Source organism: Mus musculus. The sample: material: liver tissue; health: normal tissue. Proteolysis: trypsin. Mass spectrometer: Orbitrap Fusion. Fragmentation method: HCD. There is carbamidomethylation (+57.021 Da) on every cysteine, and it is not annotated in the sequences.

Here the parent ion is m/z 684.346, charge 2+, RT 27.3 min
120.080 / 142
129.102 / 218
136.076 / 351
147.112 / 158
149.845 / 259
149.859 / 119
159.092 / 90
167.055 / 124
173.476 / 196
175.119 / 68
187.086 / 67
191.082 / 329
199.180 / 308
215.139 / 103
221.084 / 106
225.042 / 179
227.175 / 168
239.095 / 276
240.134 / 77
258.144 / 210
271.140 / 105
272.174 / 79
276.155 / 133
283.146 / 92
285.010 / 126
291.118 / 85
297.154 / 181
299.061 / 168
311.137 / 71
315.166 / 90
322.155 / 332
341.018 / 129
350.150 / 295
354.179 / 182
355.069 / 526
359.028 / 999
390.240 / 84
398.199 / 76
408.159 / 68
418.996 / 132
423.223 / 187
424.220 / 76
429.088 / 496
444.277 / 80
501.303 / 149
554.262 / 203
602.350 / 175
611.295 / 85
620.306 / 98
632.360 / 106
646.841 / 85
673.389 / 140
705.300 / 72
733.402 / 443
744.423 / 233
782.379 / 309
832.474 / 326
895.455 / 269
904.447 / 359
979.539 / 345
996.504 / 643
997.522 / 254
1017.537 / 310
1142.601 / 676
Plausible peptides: {"EK(+114.04)TLVEMFEK": "98%"}
Calculated monoisotopic mass: 1366.6803 Da | Intensity explained: 20% | Cleavages seen: 7 of 9 | Protein match: Steroid 17-alpha-hydroxylase/17,20 lyase (Cyp17a1, P27786) | Location: 239-248
Peak identities:
120.080 → F immonium
129.102 → y1-H2O
147.112 → y1
258.144 → y2-H2O
276.155 → y2
354.179 → b2-H2O
423.223 → y3
554.262 → y4
611.295 → b9^2
782.379 → y6
895.455 → y7
996.504 → y8
Likely also present: YWLCAATGPSIK (2+, m/z 683.85): b2 350.150, y4 444.277, y5 501.303, y6 602.350, y7 673.389, y8 744.423, y9 904.447, y10 1017.537